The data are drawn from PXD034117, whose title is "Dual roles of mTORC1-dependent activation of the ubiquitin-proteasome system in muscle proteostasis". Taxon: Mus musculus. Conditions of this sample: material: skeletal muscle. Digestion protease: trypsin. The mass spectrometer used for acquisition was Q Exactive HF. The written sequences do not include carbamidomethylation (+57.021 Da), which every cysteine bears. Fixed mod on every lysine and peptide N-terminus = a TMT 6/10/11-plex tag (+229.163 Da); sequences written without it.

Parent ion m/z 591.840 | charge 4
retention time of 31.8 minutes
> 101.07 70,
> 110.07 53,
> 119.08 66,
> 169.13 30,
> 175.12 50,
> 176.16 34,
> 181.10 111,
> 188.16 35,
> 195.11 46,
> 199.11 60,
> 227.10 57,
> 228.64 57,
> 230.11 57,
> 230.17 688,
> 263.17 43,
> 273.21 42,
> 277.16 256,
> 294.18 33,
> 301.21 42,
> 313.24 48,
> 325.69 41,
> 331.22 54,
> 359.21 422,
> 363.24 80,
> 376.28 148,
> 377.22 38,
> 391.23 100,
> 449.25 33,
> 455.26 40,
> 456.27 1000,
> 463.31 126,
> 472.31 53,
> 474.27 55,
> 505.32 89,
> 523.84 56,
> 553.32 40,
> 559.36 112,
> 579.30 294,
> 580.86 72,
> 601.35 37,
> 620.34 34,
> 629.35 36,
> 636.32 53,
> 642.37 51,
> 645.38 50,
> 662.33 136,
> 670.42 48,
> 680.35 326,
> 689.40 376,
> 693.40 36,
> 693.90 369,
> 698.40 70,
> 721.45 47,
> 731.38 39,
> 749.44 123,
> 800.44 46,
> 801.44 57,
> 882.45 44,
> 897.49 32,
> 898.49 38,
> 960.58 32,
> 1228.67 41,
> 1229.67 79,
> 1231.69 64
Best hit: EPPPVTQPENKPESK - 99%
Modifications: only the fixed ones
Calculated monoisotopic mass: 2363.3305 Da
Backbone bonds with an ion: 11 of 14
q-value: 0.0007
Source protein: BAG family molecular chaperone regulator 3 (Bag3, Q9JLV1)
Position in protein: 315-329
Protein's organism: Mus musculus
Stretches of unproven order: P4-V5, T6-Q7, P12-E13
Peak identities: 376.28 [y1] | 463.31 [y2] | 689.40 [y4] | 523.84 [y5^2+] | 580.86 [y6^2+] | 645.38 [y7^2+] | 693.90 [y8^2+] | 359.21 [b1] | 456.27 [b2] | 553.32 [b3] | 749.44 [b5] | 331.22 [a1] | 721.45 [a5] | 195.11 [int. PP] | 199.11 [int. PE-CO] | 227.10 [int. PE] | 230.11 [int. TQ] | 294.18 [int. PPV] | 391.23 [int. PPPV] | 472.31 [int. NK] | 601.35 [int. ENK] | 620.34 [int. PPPVTQ] | 698.40 [int. PENK] | 101.07 [imm Q] | 230.17 [whole tag]